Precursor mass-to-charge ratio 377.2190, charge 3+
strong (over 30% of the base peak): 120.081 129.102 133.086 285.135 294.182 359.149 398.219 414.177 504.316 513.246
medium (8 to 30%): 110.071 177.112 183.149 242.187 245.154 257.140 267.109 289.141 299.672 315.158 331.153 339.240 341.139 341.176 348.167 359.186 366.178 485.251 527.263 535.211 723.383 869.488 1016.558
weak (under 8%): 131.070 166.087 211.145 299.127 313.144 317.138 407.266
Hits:
- IFHEVPLKF, probability 0.99
Precursor error: +1.8 ppm
Matched intensity: 44%
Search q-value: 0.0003
Protein: Little elongation complex subunit 2 (ICE2, Q659A1)
Measured neutral mass: 1128.635 Da
Residues whose order the peaks leave open: none
Peak labels:
110.071  imm(H)
120.081  imm(F)
166.087  y1
294.182  y2
339.240  internal PLK
348.167  internal HEV-H2O
366.178  internal HEV
398.219  b3
407.266  y3
414.177  internal FHE
504.316  y4
513.246  internal FHEV
527.263  b4
723.383  b6
869.488  y7
1016.558  y8

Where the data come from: Taxonomy: Homo sapiens. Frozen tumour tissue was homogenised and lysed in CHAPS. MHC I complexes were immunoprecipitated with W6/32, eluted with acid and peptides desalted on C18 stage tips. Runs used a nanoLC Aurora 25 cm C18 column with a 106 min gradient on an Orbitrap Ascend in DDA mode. Sample conditions: material: primary tumor tissue (colon); clinical group: mucinous adenocarcinoma; extract: HLA class I peptides (W6/32 immunoprecipitation). Was there a digestion step? No, the peptides were measured without protease treatment. The instrument was Orbitrap Ascend.